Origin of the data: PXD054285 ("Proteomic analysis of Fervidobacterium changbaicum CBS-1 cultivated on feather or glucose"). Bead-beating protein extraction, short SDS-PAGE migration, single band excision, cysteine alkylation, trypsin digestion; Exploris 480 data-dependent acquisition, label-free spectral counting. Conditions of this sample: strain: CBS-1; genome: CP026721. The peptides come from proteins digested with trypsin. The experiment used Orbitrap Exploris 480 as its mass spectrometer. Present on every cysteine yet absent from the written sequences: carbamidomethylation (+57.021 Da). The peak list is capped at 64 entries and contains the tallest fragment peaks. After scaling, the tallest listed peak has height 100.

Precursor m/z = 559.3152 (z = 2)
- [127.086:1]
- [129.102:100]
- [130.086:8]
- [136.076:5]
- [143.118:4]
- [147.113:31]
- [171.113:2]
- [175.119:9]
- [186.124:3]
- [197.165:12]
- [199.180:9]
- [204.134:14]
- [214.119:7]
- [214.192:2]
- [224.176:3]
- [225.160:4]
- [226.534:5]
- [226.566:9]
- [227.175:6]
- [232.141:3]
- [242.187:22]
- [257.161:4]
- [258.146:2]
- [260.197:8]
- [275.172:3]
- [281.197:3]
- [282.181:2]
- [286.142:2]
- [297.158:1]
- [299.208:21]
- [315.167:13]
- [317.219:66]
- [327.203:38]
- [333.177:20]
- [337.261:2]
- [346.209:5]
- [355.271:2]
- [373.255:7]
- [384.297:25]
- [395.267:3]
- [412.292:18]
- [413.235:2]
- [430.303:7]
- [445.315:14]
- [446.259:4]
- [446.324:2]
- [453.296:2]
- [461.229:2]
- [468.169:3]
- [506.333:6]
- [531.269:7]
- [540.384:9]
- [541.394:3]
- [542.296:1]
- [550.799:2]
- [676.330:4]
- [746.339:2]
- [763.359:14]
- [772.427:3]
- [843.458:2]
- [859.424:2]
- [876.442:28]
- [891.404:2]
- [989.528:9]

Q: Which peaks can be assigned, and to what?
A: y1-H2O+ 129.102, y1-NH3+ 130.086, y1+ 147.113, a2+ 214.192, b2-H2O+ 224.176, b2-NH3+ 225.160, b2+ 242.187, y2-H2O+ 257.161, y2-NH3+ 258.146, y2+ 275.172, y5-H2O++ 286.142, b3-H2O+ 337.261, y3+ 346.209, b3+ 355.271, prec-NH3++ 550.799, y6+ 676.330, y7-NH3+ 746.339, y7+ 763.359, b7+ 772.427, b8+ 843.458, y8-NH3+ 859.424, y8+ 876.442, y9+ 989.528

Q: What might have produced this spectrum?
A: KIISSQDAQK
Probability: 99%
Other contenders: none found

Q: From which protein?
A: Peptide ABC transporter substrate-binding protein (CBS1_06675, A0ABX5QSF3), residues 253 to 262.

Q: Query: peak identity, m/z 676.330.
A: m/z 676.330 is y6+: the last 6 residues (SQDAQK), charge 1+.